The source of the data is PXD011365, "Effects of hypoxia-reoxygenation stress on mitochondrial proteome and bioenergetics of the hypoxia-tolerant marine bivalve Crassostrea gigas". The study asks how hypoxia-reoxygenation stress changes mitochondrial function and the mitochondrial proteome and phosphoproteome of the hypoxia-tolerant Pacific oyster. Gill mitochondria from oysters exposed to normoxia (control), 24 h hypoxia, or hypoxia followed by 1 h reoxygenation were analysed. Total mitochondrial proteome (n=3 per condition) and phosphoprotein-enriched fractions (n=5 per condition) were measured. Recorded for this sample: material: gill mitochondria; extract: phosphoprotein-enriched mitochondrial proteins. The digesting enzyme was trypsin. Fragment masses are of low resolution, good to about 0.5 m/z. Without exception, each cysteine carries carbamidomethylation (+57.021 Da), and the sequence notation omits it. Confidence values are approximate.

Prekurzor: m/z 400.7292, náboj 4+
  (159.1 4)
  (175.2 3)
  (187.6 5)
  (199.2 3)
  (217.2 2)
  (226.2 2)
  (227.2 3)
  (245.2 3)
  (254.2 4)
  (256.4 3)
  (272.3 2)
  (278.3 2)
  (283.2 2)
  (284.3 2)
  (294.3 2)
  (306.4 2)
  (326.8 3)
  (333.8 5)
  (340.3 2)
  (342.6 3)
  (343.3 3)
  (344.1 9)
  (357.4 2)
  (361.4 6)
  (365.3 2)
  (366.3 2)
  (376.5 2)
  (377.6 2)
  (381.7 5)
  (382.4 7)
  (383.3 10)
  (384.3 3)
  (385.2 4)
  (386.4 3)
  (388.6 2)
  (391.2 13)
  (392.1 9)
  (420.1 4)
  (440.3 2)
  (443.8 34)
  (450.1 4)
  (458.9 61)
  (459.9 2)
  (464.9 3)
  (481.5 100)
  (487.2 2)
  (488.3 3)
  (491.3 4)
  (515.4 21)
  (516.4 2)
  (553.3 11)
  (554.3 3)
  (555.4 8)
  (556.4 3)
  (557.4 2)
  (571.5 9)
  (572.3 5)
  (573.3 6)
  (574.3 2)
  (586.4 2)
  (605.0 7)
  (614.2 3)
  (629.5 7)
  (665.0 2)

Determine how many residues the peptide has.
Number of residues: 15.

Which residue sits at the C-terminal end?
Lysine, written K.

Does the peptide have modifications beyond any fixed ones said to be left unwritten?
None.

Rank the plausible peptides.
GTIADIIDSKPDVKK
Confidence in the match: 0.99

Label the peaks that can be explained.
481.5 -> y13+++; 458.9 -> y8++; 443.8 -> b9++ or y12+++; 515.4 -> y9++; 391.2 -> b8-H2O++; 553.3 -> b6-H2O; 571.5 -> b6; 344.1 -> y9+++; 159.1 -> b2; 554.3 -> b6-H2O 13C

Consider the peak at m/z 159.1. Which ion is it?
It is b2 at m/z 159.1: the first 2 residues (GT), charge 1+.

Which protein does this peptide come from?
Amine oxidase domain-containing protein (A0A8W8MJI3), residues 176 to 190 (shared; other genes: 3).